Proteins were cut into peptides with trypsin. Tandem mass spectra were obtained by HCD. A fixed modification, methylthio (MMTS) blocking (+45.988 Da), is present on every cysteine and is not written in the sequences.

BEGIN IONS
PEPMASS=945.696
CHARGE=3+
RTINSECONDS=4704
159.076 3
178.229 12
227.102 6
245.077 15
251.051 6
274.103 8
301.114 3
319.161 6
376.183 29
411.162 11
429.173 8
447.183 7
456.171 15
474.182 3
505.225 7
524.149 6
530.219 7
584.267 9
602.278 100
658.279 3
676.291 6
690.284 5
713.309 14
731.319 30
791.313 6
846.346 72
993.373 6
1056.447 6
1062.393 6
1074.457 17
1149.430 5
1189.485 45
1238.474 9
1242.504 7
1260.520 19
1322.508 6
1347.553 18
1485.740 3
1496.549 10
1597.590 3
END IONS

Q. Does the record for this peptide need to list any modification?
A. Negative.

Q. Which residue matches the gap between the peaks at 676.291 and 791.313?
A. Subtraction gives 115.022, which matches the residue mass of aspartate (D) (115.027).

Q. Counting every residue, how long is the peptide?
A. 29 residues long.

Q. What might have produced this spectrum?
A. GSSSGATQDSDSSATCSADEVDEPEGGDK
Assignment confidence: 99%

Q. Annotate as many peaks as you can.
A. 319.161 (y3) | 376.183 (y4) | 505.225 (y5) | 602.278 (y6) | 731.319 (y7) | 846.346 (y8) | 1074.457 (y10) | 1189.485 (y11) | 1260.520 (y12) | 1347.553 (y13) | 1496.549 (y14) | 1597.590 (y15) | 447.183 (b6) | 676.291 (b8) | 791.313 (b9) | 993.373 (b11) | 1238.474 (b14) | 584.267 (y6-H2O) | 713.309 (y7-H2O) | 1056.447 (y10-H2O) | 1242.504 (y12-H2O) | 301.114 (b4-H2O) | 429.173 (b6-H2O) | 530.219 (b7-H2O) | 658.279 (b8-H2O) | 1062.393 (b12-H2O) | 1149.430 (b13-H2O) | 159.076 (internal SA) | 227.102 (internal EP) | 245.077 (internal DE) | 251.051 (internal TC) | 274.103 (internal SAD) | 456.171 (internal PEGGD)

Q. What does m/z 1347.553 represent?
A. m/z 1347.553 is y13: the last 13 residues (SADEVDEPEGGDK), charge 1+.

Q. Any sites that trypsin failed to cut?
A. No missed sites.